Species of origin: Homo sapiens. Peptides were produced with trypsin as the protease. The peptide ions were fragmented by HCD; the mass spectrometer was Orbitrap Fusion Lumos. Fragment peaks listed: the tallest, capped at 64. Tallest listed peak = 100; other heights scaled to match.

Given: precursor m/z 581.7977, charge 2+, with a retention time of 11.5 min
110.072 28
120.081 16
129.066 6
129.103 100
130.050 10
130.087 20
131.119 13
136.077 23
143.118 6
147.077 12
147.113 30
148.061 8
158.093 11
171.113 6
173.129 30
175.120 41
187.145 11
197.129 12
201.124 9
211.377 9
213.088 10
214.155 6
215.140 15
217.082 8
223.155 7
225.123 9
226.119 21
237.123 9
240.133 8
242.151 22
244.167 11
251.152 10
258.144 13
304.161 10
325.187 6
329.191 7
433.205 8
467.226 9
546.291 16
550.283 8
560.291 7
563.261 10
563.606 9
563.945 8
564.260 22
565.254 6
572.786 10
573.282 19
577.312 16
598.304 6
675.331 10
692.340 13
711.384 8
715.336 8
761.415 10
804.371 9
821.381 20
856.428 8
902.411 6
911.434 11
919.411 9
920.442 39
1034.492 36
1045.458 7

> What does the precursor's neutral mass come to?
The value is 1161.581 Da, the product of (m/z − 1.00728) and 2.

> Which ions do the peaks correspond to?
- y1, 175.120
- y8, 920.442
- y9, 1034.492
- b2-NH3, 226.119
- y7, 821.381
- parent-NH3(2+), 573.282
- y5, 577.312
- immonium F, 120.081
- y6, 692.340
- y1-NH3, 158.093
- parent-H2O(2+), 572.786
- b6-H2O, 715.336
- y5-NH3, 560.291
- y3, 329.191
- b3-NH3, 325.187

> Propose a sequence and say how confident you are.
1. KNVEDFTGPR (0.99)

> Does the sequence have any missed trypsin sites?
The peptide has 1, after K1.

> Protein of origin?
Signal peptidase complex subunit 3 (SPCS3, P61009), residues 49 to 58.

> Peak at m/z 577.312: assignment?
m/z 577.312 corresponds to y5, i.e. the last 5 residues (FTGPR), charge 1+.